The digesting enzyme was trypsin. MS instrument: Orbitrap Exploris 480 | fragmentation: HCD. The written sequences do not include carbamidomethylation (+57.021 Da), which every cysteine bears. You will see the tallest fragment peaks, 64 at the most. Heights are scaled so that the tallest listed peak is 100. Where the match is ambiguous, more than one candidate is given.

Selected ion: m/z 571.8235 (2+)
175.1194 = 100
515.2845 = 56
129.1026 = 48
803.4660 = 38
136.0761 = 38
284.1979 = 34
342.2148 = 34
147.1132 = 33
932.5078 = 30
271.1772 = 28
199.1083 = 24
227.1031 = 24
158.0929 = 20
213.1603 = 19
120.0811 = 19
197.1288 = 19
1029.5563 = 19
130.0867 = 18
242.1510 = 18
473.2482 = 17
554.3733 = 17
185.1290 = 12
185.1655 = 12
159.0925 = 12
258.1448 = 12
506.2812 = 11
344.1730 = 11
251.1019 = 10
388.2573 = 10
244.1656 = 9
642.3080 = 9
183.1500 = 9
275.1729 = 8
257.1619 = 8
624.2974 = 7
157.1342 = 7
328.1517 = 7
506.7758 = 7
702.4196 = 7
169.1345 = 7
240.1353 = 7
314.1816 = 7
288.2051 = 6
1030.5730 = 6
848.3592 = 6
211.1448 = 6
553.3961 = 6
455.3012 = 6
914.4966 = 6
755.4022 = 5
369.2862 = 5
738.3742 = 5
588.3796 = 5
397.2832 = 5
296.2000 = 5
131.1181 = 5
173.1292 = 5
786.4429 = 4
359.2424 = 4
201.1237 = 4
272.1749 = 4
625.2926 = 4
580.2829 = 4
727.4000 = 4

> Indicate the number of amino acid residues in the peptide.
10 residues long.

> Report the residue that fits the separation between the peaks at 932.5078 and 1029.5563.
With a residue mass of 97.0528, proline (P) matches the gap of 97.0485.

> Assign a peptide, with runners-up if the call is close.
IPETNSLLQK
Conf.: 0.99
Other candidates: none close

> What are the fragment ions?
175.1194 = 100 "?"
515.2845 = 56 "y9²⁺"
129.1026 = 48 "y1-H2O"
803.4660 = 38 "y7"
136.0761 = 38 "?"
284.1979 = 34 "?"
342.2148 = 34 "?"
147.1132 = 33 "y1"
932.5078 = 30 "y8"
271.1772 = 28 "?"
199.1083 = 24 "?"
227.1031 = 24 "?"
158.0929 = 20 "?"
213.1603 = 19 "?"
120.0811 = 19 "?"
197.1288 = 19 "?"
1029.5563 = 19 "y9"
130.0867 = 18 "y1-NH3"
242.1510 = 18 "?"
473.2482 = 17 "?"
554.3733 = 17 "?"
185.1290 = 12 "?"
185.1655 = 12 "?"
159.0925 = 12 "?"
258.1448 = 12 "y2-NH3"
506.2812 = 11 "y9-H2O²⁺"
344.1730 = 11 "?"
251.1019 = 10 "?"
388.2573 = 10 "y3"
244.1656 = 9 "?"
642.3080 = 9 "b6"
183.1500 = 9 "a2"
275.1729 = 8 "y2"
257.1619 = 8 "y2-H2O"
624.2974 = 7 "b6-H2O"
157.1342 = 7 "?"
328.1517 = 7 "int(PET)"
506.7758 = 7 "y9-NH3²⁺"
702.4196 = 7 "y6"
169.1345 = 7 "?"
240.1353 = 7 "?"
314.1816 = 7 "?"
288.2051 = 6 "?"
1030.5730 = 6 "?"
848.3592 = 6 "?"
211.1448 = 6 "b2"
553.3961 = 6 "?"
455.3012 = 6 "?"
914.4966 = 6 "y8-H2O"
755.4022 = 5 "b7"
369.2862 = 5 "?"
738.3742 = 5 "b7-NH3"
588.3796 = 5 "y5"
397.2832 = 5 "?"
296.2000 = 5 "?"
131.1181 = 5 "?"
173.1292 = 5 "?"
786.4429 = 4 "y7-NH3"
359.2424 = 4 "?"
201.1237 = 4 "?"
272.1749 = 4 "?"
625.2926 = 4 "b6-NH3"
580.2829 = 4 "?"
727.4000 = 4 "a7"

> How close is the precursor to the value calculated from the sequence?
Expected m/z 571.8244; deviation -1.6 ppm.